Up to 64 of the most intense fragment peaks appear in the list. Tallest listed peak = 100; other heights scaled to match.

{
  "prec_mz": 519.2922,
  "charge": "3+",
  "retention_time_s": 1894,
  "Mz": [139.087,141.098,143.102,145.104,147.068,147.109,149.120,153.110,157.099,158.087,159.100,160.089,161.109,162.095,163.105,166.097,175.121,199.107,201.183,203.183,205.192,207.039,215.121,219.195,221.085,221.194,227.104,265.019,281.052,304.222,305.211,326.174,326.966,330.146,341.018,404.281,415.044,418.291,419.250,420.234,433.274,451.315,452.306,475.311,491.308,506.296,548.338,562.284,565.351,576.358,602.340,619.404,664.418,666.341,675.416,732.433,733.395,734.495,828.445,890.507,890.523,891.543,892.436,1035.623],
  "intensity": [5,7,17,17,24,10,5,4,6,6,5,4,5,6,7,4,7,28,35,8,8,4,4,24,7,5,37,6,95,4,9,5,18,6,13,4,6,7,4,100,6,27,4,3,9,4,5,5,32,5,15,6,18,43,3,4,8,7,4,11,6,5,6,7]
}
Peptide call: [iTRAQ8plex]-DVM[Oxidation]PEVNK[iTRAQ8plex], probability 95%
Formula: C53[13C]14H114N16[15N]2O21S
Theoretical neutral mass: 1554.8537 Da
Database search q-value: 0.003
Protein: Glucose-6-phosphate isomerase (GPI, P06744)
Order taken from the database: V2-M3, P4-E5
Peak assignments: 451.315 y1, 565.351 y2, 664.418 y3, 890.523 y5, 420.234 b1, 666.341 b3, 892.436 b5, 548.338 y2-17, 602.340 b3-64, 491.308 a2, 305.211 cleaved tag

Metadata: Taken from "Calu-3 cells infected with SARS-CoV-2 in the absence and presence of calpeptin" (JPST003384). In terms of species, the sample is from Homo sapiens. Recorded for this sample: strain: Calu-3; material: cells. Proteins were cut into peptides with trypsin. Spectra from TripleTOF 5600.